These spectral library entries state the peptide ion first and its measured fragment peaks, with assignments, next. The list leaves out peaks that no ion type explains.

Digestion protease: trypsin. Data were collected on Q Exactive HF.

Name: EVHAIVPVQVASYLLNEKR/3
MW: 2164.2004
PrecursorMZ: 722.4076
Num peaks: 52
101.071 333 imm. Q
110.071 343 imm. H
136.075 407 imm. Y
169.133 88 internal VP-CO
171.112 53 internal VA
175.119 327 y1
185.128 90 internal AI
197.128 104 internal VP
200.139 108 internal VQ-CO
201.123 136 a2
209.103 66 internal HA
228.133 87 internal VQ
229.117 229 b2
303.216 172 y2
322.187 110 internal HAI
325.185 313 b6++
348.165 119 b3-H2O
366.177 267 b3
373.712 403 b7++
419.201 82 b4-H2O
421.255 100 internal VHAI
423.246 66 b8++
424.257 90 internal VPVQ
432.254 76 y3
437.215 337 b4
487.276 267 b9++
511.784 104 y8++
532.285 133 b5-H2O
536.806 128 b10++
546.297 210 y4
550.296 375 b5
631.360 182 b6-H2O
649.365 999 b6
652.353 87 y11-NH3++
659.383 383 y5
746.419 108 b7
758.922 155 y13++
772.466 322 y6
808.452 109 y14++
827.465 101 b8-H2O
845.480 318 b8
935.522 263 y7
955.519 55 b9-H2O
973.551 261 b9
1022.563 743 y8
1076.562 75 y9-NH3
1093.597 805 y9
1192.663 334 y10
1212.667 63 b12-H2O
1303.689 54 y11-NH3
1320.714 118 y11
1516.859 76 y13
Confidence: 99%

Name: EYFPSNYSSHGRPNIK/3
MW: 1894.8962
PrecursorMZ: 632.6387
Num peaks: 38
110.071 180 imm. H
120.081 999 imm. F
129.102 198 y1-H2O
130.086 62 y1-NH3
136.075 232 imm. Y
147.112 150 y1
157.097 64 internal PS-CO
185.092 61 internal PS
202.082 82 internal SN
265.117 656 a2
275.103 104 b2-H2O
281.123 49 internal PSN-H2O
293.112 218 b2
299.136 111 internal PSN
471.294 93 y4
486.245 177 y13+++
489.764 30 y9-NH3++
498.269 69 y9++
579.796 62 y10++
580.303 63 y10++ M+1
628.309 38 y11-NH3++
636.823 170 y11++
671.332 53 y12-H2O++
671.832 90 y12-NH3++
680.340 367 y12++
684.417 157 y6
719.862 76 y13-H2O++
720.360 136 y13-NH3++
728.867 699 y13++
793.390 31 y14-H2O++
793.892 37 y14-NH3++
802.402 134 y14++
821.488 87 y7
908.501 109 y8
995.536 192 y9
1158.582 74 y10
1272.621 37 y11
1359.659 51 y12
Confidence: 99%

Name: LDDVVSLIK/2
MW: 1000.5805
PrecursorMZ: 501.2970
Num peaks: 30
129.102 485 y1-H2O
130.086 400 y1-NH3
147.112 905 y1
169.098 56 internal VS-H2O
187.107 288 internal VS
199.144 64 internal VV
201.122 999 a2
215.102 217 internal DV
229.117 648 b2
242.184 67 y2-H2O
260.196 567 y2
268.167 81 internal VVS-H2O
282.181 290 internal VSL-H2O
286.177 65 internal VVS
300.191 214 internal VSL
314.170 159 internal DVV
314.208 61 internal SLI
330.127 335 internal DDV
344.143 624 b3
373.280 280 y3
401.202 210 internal DVVS
413.274 62 internal VSLI
429.198 113 internal DDVV
460.311 717 y4
559.380 684 y5
611.300 220 b6-H2O
629.306 74 b6
658.449 291 y6
773.473 935 y7
888.500 919 y8
Confidence: 99%

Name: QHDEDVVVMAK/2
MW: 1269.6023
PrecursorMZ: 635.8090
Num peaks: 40
101.071 77 a1
104.053 302 imm. M
110.071 503 imm. H
129.102 999 y1-H2O
130.086 450 y1-NH3
147.112 809 y1
171.148 74 internal VV-CO
199.143 64 internal VV
200.138 217 y2-H2O
201.122 97 y2-NH3
218.149 862 y2
248.113 272 b2-H2O
249.097 814 b2-NH3
266.124 75 b2
349.189 700 y3
360.101 109 internal DED
363.142 75 b3-H2O
364.123 317 b3-NH3
403.177 79 b7-H2O++
448.259 323 y4
493.165 133 b4-NH3
547.322 111 y5
571.774 215 y10++
607.207 231 b5-H2O
608.194 688 b5-NH3
626.800 430 prec-H2O++
646.386 113 y6
706.274 245 b6-H2O
707.262 608 b6-NH3
724.281 122 b6
761.417 80 y7
805.344 537 b7-H2O
806.332 516 b7-NH3
823.352 226 b7
890.446 119 y8
904.409 403 b8-H2O
922.417 126 b8
1005.487 338 y9
1035.433 117 b9-H2O
1106.492 73 b10-H2O
Confidence: 99%

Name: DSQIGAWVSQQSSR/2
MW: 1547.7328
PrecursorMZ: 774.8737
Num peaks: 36
101.071 636 imm. Q
112.087 32 imm. R-NH3
129.066 68 internal GA
159.091 377 imm. W
171.112 56 internal IG
175.071 36 a2
175.118 184 y1
185.055 71 b2-H2O
198.087 53 internal SQ-H2O
203.065 67 b2
214.155 42 internal QI-CO
216.097 125 internal SQ
242.149 44 internal QI
262.151 61 y2
313.113 269 b3-H2O
329.181 24 internal SQI
331.124 287 b3
349.183 77 y3
444.209 48 b4
477.240 64 y4
501.233 50 b5
572.268 41 b6
588.271 25 y5-NH3
605.295 72 y5
664.841 44 y12-H2O++
692.329 524 y6
758.338 40 b7
791.398 453 y7
959.465 26 y8-H2O
960.466 31 y8-H2O M+1
977.475 529 y8
1048.513 247 y9
1087.531 32 y10-H2O
1088.517 49 y10-NH3
1105.534 999 y10
1218.615 209 y11
Confidence: 99%